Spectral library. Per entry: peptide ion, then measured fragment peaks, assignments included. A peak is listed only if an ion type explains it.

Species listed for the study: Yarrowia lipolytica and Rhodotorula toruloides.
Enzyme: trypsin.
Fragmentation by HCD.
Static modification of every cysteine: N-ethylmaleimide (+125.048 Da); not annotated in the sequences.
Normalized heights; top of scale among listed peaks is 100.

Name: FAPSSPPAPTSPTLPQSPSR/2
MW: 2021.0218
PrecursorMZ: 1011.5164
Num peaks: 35
167.0806 1 int. PS-H2O
185.0900 2 int. PS
191.1166 1 a2
254.1111 6 int. PSS-H2O
266.1476 3 int. PPA
272.1219 3 int. PSS
316.1623 2 b3
359.2027 2 y3
446.2336 1 y4
472.2166 3 b5-H2O
490.2266 2 b5
537.2642 4 int. PSSPPA
551.2800 1 int. PPAPTS
569.2709 1 b6-H2O
587.2803 2 b6
634.3344 2 y12++
671.3442 17 y6
718.3799 2 y14++
737.3585 1 b8-H2O
755.3709 3 b8
766.9048 100 y15++
801.4124 3 y16-H2O++
810.4185 5 y16++
893.4557 2 y18-H2O++
902.4637 33 y18++
937.9771 2 y19++
982.5297 8 y9
1040.5049 1 b11
1069.5591 3 y10
1267.6622 25 y12
1338.6953 3 y13
1351.6831 3 b14
1435.7529 13 y14
1532.8049 21 y15
1619.8459 2 y16
Certainty: secure

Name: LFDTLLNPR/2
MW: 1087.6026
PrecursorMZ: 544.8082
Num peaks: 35
120.0804 19 immonium F
175.1188 2 y1
199.1802 2 int. LL-CO
215.1388 1 int. TL
217.0820 2 int. DT
227.1752 2 int. LL
233.1648 52 a2
255.1451 2 y2-NH3
261.1598 16 b2
263.1029 2 int. FD
272.1719 11 y2
346.1403 2 int. FDT-H2O
348.2137 1 y6-H2O++
364.1508 3 int. FDT
369.1895 2 y3-NH3
376.1873 9 b3
386.2151 12 y3
405.7279 2 y7-H2O++
443.2512 1 int. DTLL
459.2252 4 b4-H2O
477.2351 6 b4
479.2621 3 y8-H2O++
488.2702 1 y8++
499.2993 32 y4
535.8047 3 precursor-H2O++
562.3248 3 a5
572.3082 2 b5-H2O
590.3183 3 b5
612.3835 16 y5
713.4308 27 y6
810.4470 8 y7-H2O
811.4335 1 y7-NH3
828.4570 100 y7
957.5118 2 y8-H2O
975.5251 20 y8
Certainty: secure

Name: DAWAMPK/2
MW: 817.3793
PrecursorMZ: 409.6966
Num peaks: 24
129.1012 8 y1-H2O
130.0853 3 y1-NH3
147.1116 9 y1
159.0753 75 a2
159.0907 64 immonium W
169.0603 2 b2-H2O
187.0701 15 b2
226.1540 11 y2-H2O
229.0992 1 int. MP
230.1274 6 int. AW-CO
244.1643 100 y2
258.1225 16 int. AW
308.1506 42 y5-NH3++
316.6638 9 y5++
355.1391 3 b3-H2O
373.1494 7 b3
375.2051 24 y3
389.1626 3 int. WAM
426.1765 1 b4-H2O
444.1867 4 b4
446.2419 50 y4
615.2960 1 y5-NH3
632.3216 59 y5
703.3599 2 y6
Certainty: secure

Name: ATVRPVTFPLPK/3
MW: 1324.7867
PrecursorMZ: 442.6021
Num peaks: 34
120.0802 49 immonium F
129.1018 10 y1-H2O
130.0859 3 y1-NH3
145.0967 21 a2
147.1123 9 y1
173.0915 14 b2
183.1486 5 int. PL-CO
211.1437 4 int. PL
226.1546 16 y2-H2O
227.6546 15 y4++
244.1653 100 y2
254.1504 3 b3-H2O
263.1603 8 b5++
301.1884 3 y5++
354.2138 3 b7-H2O++
357.2493 5 y3
428.2633 6 b4
436.5989 4 precursor-H2O+++
454.3021 40 y4
527.8240 9 y9++
577.3578 81 y10++
596.3861 5 a6
601.3691 12 y5
618.8774 5 y11-H2O++
624.3817 14 b6
627.8817 54 y11++
697.4329 5 a7
702.4161 9 y6
707.4200 25 b7-H2O
725.4299 33 b7
783.4783 3 y7-H2O
844.5030 5 a8
872.4969 9 b8
898.5374 9 y8
Certainty: secure